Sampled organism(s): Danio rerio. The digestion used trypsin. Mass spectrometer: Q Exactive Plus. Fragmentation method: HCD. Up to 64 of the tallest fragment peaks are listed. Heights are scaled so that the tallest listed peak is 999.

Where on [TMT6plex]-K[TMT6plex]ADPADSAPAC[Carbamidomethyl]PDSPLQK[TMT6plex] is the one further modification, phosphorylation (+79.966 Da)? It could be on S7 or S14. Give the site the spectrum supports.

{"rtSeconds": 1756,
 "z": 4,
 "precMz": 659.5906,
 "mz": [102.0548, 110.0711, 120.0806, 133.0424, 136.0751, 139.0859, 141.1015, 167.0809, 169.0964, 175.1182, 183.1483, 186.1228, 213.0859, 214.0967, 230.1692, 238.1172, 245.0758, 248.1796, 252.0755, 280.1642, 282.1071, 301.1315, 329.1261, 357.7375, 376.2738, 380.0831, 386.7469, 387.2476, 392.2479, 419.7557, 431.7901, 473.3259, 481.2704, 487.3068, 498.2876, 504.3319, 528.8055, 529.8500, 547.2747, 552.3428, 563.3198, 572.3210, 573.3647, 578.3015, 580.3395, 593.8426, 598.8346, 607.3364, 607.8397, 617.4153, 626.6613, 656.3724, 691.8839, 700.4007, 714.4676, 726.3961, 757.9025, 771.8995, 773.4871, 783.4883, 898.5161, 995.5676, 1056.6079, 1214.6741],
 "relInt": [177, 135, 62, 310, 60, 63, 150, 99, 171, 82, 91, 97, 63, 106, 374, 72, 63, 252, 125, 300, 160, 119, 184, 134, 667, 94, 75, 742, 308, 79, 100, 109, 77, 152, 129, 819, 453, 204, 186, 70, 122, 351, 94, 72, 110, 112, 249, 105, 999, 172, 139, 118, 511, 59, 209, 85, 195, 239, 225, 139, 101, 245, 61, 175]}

The site is S14: [TMT6plex]-K[TMT6plex]ADPADSAPAC[Carbamidomethyl]PDS[Phospho]PLQK[TMT6plex]. A modification at S14 accounts for b7(2+) at 572.3210, b8(2+) at 607.8397 and b10(2+) at 691.8839, whereas one at S7 does not.

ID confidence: 99%
Ions assigned:
* 607.8397 = b8(2+)
* 504.3319 = y2
* 387.2476 = b3(2+)
* 376.2738 = y1
* 691.8839 = b10(2+)
* 528.8055 = b6(2+)
* 230.1692 = whole tag
* 572.3210 = b7(2+)
* 133.0424 = imm. C(cam)
* 392.2479 = y5-H3PO4(2+)
* 598.8346 = b8-H2O(2+)
* 995.5676 = y7-H3PO4
* 771.8995 = b11(2+)
* 773.4871 = b3
* 714.4676 = y4
* 547.2747 = y7(2+)
* 329.1261 = internal PAC[Carbamidomethyl]
* 1214.6741 = b8
* 617.4153 = y3
* 169.0964 = internal PA
* 487.3068 = y2-NH3
* 141.1015 = internal PA-CO
* 783.4883 = y5-H3PO4
* 357.7375 = y4(2+)
* 498.2876 = y7-H3PO4(2+)
* 563.3198 = b7-H2O(2+)
* 656.3724 = b9(2+)
* 898.5161 = y6-H3PO4
* 380.0831 = internal PDS[Phospho]
* 578.3015 = y8-H3PO4(2+)
* 213.0859 = internal DP
* 1056.6079 = b6